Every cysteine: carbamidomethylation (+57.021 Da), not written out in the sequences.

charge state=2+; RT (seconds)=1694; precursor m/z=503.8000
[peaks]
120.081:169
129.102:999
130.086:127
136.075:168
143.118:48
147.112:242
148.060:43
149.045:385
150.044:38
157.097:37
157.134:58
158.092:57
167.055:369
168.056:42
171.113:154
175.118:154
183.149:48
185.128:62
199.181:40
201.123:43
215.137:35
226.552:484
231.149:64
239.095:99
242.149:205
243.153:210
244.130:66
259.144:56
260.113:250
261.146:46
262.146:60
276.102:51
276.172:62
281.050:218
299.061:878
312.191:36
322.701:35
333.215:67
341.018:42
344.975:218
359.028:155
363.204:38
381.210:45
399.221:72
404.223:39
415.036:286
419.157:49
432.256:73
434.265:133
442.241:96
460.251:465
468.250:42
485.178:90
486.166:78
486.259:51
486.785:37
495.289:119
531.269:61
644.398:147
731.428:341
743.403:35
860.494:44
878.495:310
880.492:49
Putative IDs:
1) KFSPITSVK - 99%
Modified residues: none | Chemical formula: C47H79N11O13 | Theoretical neutral mass: 1005.5859 Da | Share of listed intensity explained: 39% | Backbone bonds with an ion: 8 of 8 | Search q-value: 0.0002 | From protein: DNA-directed RNA polymerase subunit beta (rpoB, A0ABX5QTE0) | Species: Fervidobacterium changbaicum | Residues the ladder does not order: none
Fragment matches: {"147.11": "y1", "333.22": "y3", "434.27": "y4", "644.40": "y6", "322.70": "y6^2+", "731.43": "y7", "878.50": "y8", "276.17": "b2", "363.20": "b3", "460.25": "b4", "381.21": "b7^2+", "860.49": "b8", "129.10": "y1-H2O", "130.09": "y1-NH3", "259.14": "b2-NH3", "442.24": "b4-H2O", "743.40": "b7-H2O", "495.29": "precursor-NH3^2+", "312.19": "PIT internal", "399.22": "SPIT internal", "120.08": "imm. F"}

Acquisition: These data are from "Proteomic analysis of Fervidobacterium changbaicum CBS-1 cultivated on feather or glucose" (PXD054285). The origin of the sample is Fervidobacterium changbaicum. Experimental condition: strain: CBS-1; genome: CP026721. The sample was digested using trypsin. Instrument of acquisition: Orbitrap Exploris 480.